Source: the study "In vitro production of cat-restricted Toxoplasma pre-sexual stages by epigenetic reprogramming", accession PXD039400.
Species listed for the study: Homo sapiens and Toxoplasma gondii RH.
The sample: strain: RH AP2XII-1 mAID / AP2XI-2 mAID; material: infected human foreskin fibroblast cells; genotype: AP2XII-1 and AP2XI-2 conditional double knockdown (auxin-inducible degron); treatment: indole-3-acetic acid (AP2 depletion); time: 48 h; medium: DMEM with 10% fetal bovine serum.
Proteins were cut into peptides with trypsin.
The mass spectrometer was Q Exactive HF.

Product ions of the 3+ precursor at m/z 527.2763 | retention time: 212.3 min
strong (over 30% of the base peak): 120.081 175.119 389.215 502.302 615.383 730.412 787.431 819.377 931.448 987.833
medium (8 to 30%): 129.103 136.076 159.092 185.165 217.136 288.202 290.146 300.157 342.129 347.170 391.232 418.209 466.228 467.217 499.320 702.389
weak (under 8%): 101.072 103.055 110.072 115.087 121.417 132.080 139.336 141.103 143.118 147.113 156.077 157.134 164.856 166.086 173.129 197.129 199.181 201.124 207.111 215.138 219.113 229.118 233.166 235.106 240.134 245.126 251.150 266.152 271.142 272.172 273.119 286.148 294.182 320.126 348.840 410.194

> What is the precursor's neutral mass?
Take the m/z, subtract 1.00728, multiply what remains by 3, and you get 1578.807 Da.

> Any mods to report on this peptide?
Negative.

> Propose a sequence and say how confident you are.
  FAQAVEFGDLLVDR	firm

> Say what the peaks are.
{"101.072": "Q immonium", "120.081": "F immonium", "175.119": "y1", "201.124": "int(VE-CO)", "219.113": "b2", "229.118": "int(VE)", "271.142": "int(AQA)", "273.119": "y2-NH3", "290.146": "y2", "300.157": "int(AVE)", "320.126": "int(FGD)", "347.170": "b3", "389.215": "y3", "418.209": "b4", "502.302": "y4", "615.383": "y5", "730.412": "y6", "787.431": "y7"}